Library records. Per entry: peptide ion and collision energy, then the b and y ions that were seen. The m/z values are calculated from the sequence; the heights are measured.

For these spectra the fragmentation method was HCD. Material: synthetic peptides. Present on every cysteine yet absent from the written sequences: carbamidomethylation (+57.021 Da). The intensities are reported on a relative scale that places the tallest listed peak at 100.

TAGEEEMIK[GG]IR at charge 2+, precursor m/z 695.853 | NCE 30
173.092 43 b2
175.119 27 y1
230.114 27 b3
288.203 28 y2
359.156 20 b4
488.199 6 b5
516.779 6 y7^2+
530.341 86 y3
581.300 3 y8^2+
609.811 16 y9^2+
617.241 10 b6
643.425 72 y4
645.330 9 y10^2+
748.282 6 b7
774.465 91 y5
861.366 4 b8
903.508 90 y6
1032.551 100 y7
1103.504 5 b9
1161.593 20 y8
1218.615 92 y9

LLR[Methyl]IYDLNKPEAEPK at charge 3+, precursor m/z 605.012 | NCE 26
147.113 6 y1
244.166 86 y2
335.674 16 y6^2+
394.737 2 b6^2+
397.292 1 b3
399.721 10 y7^2+
444.245 8 y4
456.743 7 y8^2+
508.300 2 b8^2+
510.376 1 b4
513.285 38 y9^2+
572.348 6 b9^2+
573.288 8 y5
620.874 2 b10^2+
670.341 100 y6
673.440 8 b5
685.396 9 b11^2+
720.914 3 b12^2+
785.435 59 b13^2+
788.466 46 b6
798.436 8 y7
901.551 24 b7
912.479 5 y8
1015.594 35 b8
1143.688 7 b9

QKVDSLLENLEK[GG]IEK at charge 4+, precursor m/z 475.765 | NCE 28
147.113 69 y1
276.155 33 y2
336.190 10 b6^2+
356.229 11 b3
389.239 30 y3
410.563 15 y9^3+
437.256 24 y6^2+
448.257 17 y10^3+
471.256 19 b4
494.277 29 y7^2+
514.275 22 b9^2+
558.288 29 b5
558.798 51 y8^2+
591.332 63 y14^3+
615.340 100 y9^2+
631.377 68 y4
671.372 38 b6
760.420 88 y5
784.456 11 b7
873.504 31 y6
913.499 9 b8
987.547 45 y7
1116.589 15 y8

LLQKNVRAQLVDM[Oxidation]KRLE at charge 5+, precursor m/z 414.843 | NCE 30
148.060 14 y1
227.175 9 b2
261.145 6 y2
273.174 5 y4^2+
346.692 100 y5^2+
351.217 2 b9^3+
355.234 2 b3
404.205 9 y6^2+
417.246 24 y3
426.774 1 b7^2+
453.739 11 y7^2+
458.922 3 y11^3+
491.945 8 y12^3+
526.322 26 b9^2+
529.959 11 y13^3+
545.341 24 y4
551.987 15 b14^3+
572.658 38 y14^3+
582.864 7 b10^2+
609.829 2 y10^2+
615.344 6 y15^3+
687.880 3 y11^2+
692.376 7 y5
737.414 3 y12^2+
763.430 4 b13^2+
794.435 10 y13^2+
807.403 18 y6
906.471 4 y7
1019.555 1 y8

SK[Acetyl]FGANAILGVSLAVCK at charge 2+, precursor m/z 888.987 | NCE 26
147.113 8 y1
258.145 80 b2
307.143 33 y2
405.213 35 b3
406.212 23 y3
462.235 6 b4
477.249 28 y4
533.272 8 b5
590.333 15 y5
677.365 73 y6
718.352 27 b7
760.419 18 y15^2+
776.433 12 y7
831.436 14 b8
833.455 94 y8
944.520 5 b9
946.539 100 y9
1059.623 58 y10
1100.610 7 b11
1130.660 76 y11
1244.703 46 y12
1315.740 17 y13
1371.763 5 b14
1372.762 58 y14
1519.830 68 y15

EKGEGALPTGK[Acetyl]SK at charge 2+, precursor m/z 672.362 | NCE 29
147.113 5 y1
234.145 11 y2
258.145 5 b2
315.166 6 b3
404.250 4 y3
444.209 9 b4
461.272 8 y4
501.230 1 b5
562.320 2 y5
572.267 4 b6
607.841 17 y12^2+
659.372 100 y6
685.352 17 b7
772.456 23 y7
843.493 7 y8
900.515 31 y9
940.473 2 b10
1029.557 9 y10
1086.579 54 y11
1110.579 5 b11
1197.611 1 b12

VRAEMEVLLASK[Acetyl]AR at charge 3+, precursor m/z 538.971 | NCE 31
175.119 8 y1
246.156 8 y2
252.150 2 y4^2+
287.669 2 y5^2+
344.211 3 y6^2+
358.673 5 b6^2+
408.208 8 b7^2+
416.262 15 y3
456.257 5 b4
464.750 2 b8^2+
503.294 52 y4
556.810 2 b10^2+
574.331 100 y5
587.297 7 b5
687.415 59 y6
716.340 64 b6
800.499 15 y7
815.408 73 b7
899.567 2 y8
928.492 48 b8
1041.576 4 b9
1112.613 1 b10

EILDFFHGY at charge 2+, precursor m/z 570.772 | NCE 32
182.081 6 y1
239.103 3 y2
243.134 33 b2
376.162 100 y3
449.708 3 y7^2+
523.230 33 y4
670.298 56 y5
785.325 94 y6
898.409 77 y7
1011.493 2 y8

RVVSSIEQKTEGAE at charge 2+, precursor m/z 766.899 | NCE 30
148.060 20 y1
276.119 10 y3
355.245 20 b3
405.162 20 y4
506.209 20 y5
529.309 20 b5
564.822 50 b10^2+
629.344 60 b11^2+
634.304 20 y6
642.393 60 b6
657.854 20 b12^2+
693.373 20 b13^2+
762.363 10 y7
771.436 100 b7
899.495 100 b8
1027.589 70 b9
1128.637 10 b10

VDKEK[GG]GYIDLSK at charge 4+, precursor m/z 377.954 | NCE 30
147.113 40 y1
174.118 4 y3^2+
215.103 14 b2
231.632 2 y4^2+
234.145 100 y2
288.174 2 y5^2+
343.198 2 b3
347.229 43 y3
357.693 2 b5^2+
388.196 4 b9^3+
432.238 11 y10^3+
462.256 77 y4
467.735 5 b7^2+
472.240 7 b4
575.340 12 y5
714.378 6 b5
771.400 6 b6
795.425 4 y7
934.463 8 b7

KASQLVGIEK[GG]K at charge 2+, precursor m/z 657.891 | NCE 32
147.113 21 y1
200.139 13 b2
287.171 6 b3
389.251 60 y2
415.230 5 b4
518.293 35 y3
528.314 16 b5
627.382 36 b6
631.377 16 y4
684.404 8 b7
688.399 100 y5
787.467 63 y6
797.488 35 b8
900.551 36 y7
926.531 25 b9
1028.610 5 y8
1115.642 42 y9
1168.668 5 b10
1186.679 26 y10